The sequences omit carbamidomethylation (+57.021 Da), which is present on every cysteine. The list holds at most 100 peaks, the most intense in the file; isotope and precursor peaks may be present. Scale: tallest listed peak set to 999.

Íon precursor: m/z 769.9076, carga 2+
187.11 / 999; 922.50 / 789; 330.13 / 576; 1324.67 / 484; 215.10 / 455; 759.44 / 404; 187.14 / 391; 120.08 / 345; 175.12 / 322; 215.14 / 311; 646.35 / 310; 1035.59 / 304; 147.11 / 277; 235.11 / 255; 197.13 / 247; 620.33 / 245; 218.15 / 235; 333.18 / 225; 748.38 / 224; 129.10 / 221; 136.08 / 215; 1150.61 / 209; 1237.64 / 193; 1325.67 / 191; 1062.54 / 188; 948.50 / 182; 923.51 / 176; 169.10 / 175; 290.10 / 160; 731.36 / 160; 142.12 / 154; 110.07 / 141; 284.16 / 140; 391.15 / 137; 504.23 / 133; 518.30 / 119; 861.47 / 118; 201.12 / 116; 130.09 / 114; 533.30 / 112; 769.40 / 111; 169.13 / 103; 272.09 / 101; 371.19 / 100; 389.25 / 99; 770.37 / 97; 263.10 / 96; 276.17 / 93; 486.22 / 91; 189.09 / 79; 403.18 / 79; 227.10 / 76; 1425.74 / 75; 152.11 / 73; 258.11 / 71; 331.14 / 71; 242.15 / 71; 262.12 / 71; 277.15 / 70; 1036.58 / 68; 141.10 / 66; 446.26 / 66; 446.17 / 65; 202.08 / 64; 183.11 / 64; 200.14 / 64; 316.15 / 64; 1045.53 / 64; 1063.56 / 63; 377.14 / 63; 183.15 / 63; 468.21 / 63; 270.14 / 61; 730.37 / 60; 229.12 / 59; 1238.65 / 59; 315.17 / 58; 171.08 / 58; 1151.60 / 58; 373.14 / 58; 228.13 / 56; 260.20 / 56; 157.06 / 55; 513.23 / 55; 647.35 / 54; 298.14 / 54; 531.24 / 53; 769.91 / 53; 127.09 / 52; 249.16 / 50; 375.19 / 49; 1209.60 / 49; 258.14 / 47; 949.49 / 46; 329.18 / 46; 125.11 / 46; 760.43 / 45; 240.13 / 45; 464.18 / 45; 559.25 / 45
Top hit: LTSSDIYIQEITR
Reliability: 0.99
PTMs: none | Formula: C67H111N17O24 | Theoretical neutral mass: 1537.7988 Da | Precursor mass error: +1.2 ppm | Bonds covered: 12 of 12 | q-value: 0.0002 | Protein match: Protein tost-1 (tost-1, Q18490) | Protein's organism: Caenorhabditis elegans | Precursor neutral mass: 1537.801 Da | Order not shown by the fragments: none
Peak labels:
136.08,Imm-Y
175.12,y1
187.14,a2
197.13,b2-H2O
215.14,b2
272.09,int(SSD-H2O)
276.17,y2
284.16,b3-H2O
290.10,int(SSD)
298.14,int(SDI-H2O)
316.15,int(SDI)
371.19,b4-H2O
389.25,y3
391.15,int(TSSD)
403.18,int(SSDI)
486.22,b5-H2O
504.23,b5
518.30,y4
646.35,y5
759.44,y6
769.91,prec^2+
922.50,y7
923.51,y7 iso1
1035.59,y8
1036.58,y8 iso1
1150.61,y9
1237.64,y10
1238.65,y10 iso1
1324.67,y11
1325.67,y11 iso1
1425.74,y12
Probable co-eluting peptide: DVDFNSIQSSIDAK (2+, m/z 769.87): y1 147.11, b2 215.10, y2 218.15, b3 330.13, y3 333.18, y4 446.26, y5 533.30, y6 620.33, y7 748.38, y8 861.47, y9 948.50, y10 1062.54

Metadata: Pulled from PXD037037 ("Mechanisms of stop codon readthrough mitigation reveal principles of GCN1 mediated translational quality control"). The study covers Caenorhabditis elegans and Homo sapiens. Proteins were proteolysed with trypsin. Measured on Q Exactive HF (HCD).